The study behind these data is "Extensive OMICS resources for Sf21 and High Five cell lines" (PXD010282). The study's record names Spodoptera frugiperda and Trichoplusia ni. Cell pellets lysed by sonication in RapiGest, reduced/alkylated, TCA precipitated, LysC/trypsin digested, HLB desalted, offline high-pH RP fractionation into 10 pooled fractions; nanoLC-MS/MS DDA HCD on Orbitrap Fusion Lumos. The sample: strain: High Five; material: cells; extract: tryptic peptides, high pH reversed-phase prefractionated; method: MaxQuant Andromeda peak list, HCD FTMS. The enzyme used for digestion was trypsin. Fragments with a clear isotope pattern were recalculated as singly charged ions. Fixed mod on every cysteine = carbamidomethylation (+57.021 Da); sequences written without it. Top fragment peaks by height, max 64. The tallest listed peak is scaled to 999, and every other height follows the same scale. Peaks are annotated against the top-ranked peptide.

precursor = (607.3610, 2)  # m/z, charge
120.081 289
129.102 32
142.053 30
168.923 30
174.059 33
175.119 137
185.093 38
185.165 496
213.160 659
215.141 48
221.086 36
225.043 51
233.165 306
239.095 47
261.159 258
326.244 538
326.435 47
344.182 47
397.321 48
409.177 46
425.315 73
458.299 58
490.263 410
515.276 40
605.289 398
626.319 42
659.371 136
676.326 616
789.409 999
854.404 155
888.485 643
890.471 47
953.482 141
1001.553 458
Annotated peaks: 175.119 -> y1; 490.263 -> y4; 605.289 -> y5; 676.326 -> y6; 789.409 -> y7; 888.485 -> y8; 213.160 -> b2; 326.244 -> b3; 425.315 -> b4; 185.165 -> a2; 397.321 -> a4
Proposed peptides:
* VLLVLAN[+0.9840]SLDR [99%]
Theoretical neutral mass: 1212.7078 Da
Bonds covered: 7 of 10
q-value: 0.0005
Protein match: Uncharacterized protein LOC113509034 isoform X3 (LOC113509034, A0A7E5X655)
Protein's organism: Trichoplusia ni
Neutral mass: 1212.707 Da